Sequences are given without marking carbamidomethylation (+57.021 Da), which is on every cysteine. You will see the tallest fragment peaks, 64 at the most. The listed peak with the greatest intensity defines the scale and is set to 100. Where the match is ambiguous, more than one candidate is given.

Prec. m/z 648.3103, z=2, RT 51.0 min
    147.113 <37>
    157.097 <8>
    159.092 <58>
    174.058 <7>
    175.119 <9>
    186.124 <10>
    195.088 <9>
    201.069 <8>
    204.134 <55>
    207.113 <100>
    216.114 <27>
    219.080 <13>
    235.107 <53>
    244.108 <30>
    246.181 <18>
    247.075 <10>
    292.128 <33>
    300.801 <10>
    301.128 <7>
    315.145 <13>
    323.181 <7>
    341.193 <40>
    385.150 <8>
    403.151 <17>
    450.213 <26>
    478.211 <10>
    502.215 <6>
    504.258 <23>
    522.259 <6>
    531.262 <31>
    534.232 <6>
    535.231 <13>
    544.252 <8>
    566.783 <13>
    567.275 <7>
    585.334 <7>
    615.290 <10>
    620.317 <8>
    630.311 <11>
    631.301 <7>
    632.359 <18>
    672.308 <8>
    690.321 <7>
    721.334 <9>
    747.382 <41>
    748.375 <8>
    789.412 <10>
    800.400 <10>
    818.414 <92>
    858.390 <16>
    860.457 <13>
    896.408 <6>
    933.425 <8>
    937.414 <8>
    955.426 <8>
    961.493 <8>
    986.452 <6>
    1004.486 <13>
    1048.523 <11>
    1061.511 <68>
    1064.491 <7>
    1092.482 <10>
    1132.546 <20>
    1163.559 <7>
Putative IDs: {"YAGWADKYHGK": "firm"}
Precursor mass error: -2.6 ppm
Bonds covered: 10 of 10
Protein: Aldehyde dehydrogenase, mitochondrial (Aldh2, P11884)
Protein positions: 151-161
Organism: Rattus norvegicus
Order taken from the database: none
Identified fragments:
    147.113 <37> y1
    157.097 <8> none
    159.092 <58> imm. W
    174.058 <7> none
    175.119 <9> none
    186.124 <10> y2-H2O
    195.088 <9> int(HG)
    201.069 <8> none
    204.134 <55> y2
    207.113 <100> a2
    216.114 <27> int(GW-CO)
    219.080 <13> none
    235.107 <53> b2
    244.108 <30> int(GW)
    246.181 <18> none
    247.075 <10> none
    292.128 <33> b3
    300.801 <10> none
    301.128 <7> int(YH)
    315.145 <13> int(AGW)
    323.181 <7> y3-H2O
    341.193 <40> y3
    385.150 <8> none
    403.151 <17> none
    450.213 <26> a4
    478.211 <10> b4
    502.215 <6> none
    504.258 <23> y4
    522.259 <6> y9-H2O²⁺
    531.262 <31> y9²⁺
    534.232 <6> none
    535.231 <13> none
    544.252 <8> int(DKYH)
    566.783 <13> y10²⁺
    567.275 <7> none
    585.334 <7> none
    615.290 <10> none
    620.317 <8> none
    630.311 <11> none
    631.301 <7> none
    632.359 <18> y5
    672.308 <8> none
    690.321 <7> none
    721.334 <9> none
    747.382 <41> y6
    748.375 <8> none
    789.412 <10> none
    800.400 <10> y7-H2O
    818.414 <92> y7
    858.390 <16> none
    860.457 <13> none
    896.408 <6> none
    933.425 <8> none
    937.414 <8> b8-H2O
    955.426 <8> b8
    961.493 <8> none
    986.452 <6> none
    1004.486 <13> y8
    1048.523 <11> none
    1061.511 <68> y9
    1064.491 <7> a9
    1092.482 <10> b9
    1132.546 <20> y10
    1163.559 <7> none

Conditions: Species of origin: Rattus norvegicus. Sample details: strain: Sprague-Dawley; material: liver; treatment: none (standard diet alone); dose: 0 mg/kg body weight; medium: standard diet; time: 12 weeks. Peptides were generated by digestion with trypsin. MS/MS on Q Exactive, fragmentation by HCD.